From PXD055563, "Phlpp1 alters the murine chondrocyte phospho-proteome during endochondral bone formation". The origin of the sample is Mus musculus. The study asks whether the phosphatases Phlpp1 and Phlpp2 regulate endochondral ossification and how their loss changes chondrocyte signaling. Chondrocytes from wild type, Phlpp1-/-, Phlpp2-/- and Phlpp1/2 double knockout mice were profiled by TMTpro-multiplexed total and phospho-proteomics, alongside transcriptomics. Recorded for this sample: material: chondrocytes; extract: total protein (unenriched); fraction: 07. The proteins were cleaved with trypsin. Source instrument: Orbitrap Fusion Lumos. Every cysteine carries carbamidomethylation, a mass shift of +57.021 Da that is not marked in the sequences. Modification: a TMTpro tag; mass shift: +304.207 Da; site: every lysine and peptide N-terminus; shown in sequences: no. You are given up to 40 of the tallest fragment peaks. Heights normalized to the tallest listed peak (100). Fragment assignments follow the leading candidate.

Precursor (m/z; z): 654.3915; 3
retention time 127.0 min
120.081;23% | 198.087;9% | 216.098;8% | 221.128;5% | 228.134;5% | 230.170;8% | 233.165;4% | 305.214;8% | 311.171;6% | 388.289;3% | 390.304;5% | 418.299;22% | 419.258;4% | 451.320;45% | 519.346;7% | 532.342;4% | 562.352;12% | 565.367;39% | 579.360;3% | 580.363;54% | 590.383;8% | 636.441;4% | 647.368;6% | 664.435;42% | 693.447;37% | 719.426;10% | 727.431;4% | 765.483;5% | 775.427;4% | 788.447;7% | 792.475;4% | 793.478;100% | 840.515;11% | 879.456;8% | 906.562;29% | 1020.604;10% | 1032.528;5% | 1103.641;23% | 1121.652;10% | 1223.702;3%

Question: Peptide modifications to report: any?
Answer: No modifications to list.

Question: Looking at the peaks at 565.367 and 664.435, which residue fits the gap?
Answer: The spacing of 99.068 matches valine (V), whose residue mass is 99.068.

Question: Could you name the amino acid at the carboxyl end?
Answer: K, lysine.

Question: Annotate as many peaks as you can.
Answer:
* 451.32 = y1 +K
* 580.36 = y2 +E
* 693.45 = y3 +L
* 840.52 = y4 +F
* 418.30 = b1 +I
* 565.37 = b2 +F
* 664.44 = b3 +V
* 793.48 = b4 +E
* 906.56 = b5 +L
* 1020.60 = b6 +N
* 1121.65 = b7 +T
* 562.35 = y2-H2O
* 1103.64 = b7-H2O
* 390.30 = a1
* 636.44 = a3
* 765.48 = a4
* 198.09 = internal NT-H2O
* 216.10 = internal NT
* 228.13 = internal LN
* 120.08 = imm(F)
* 305.21 = intact tag

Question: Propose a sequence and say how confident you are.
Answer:
#1 IFVELNTFLEK | secure

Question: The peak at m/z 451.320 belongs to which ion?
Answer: It is y1 at m/z 451.320: the last residue (K), charge 1+.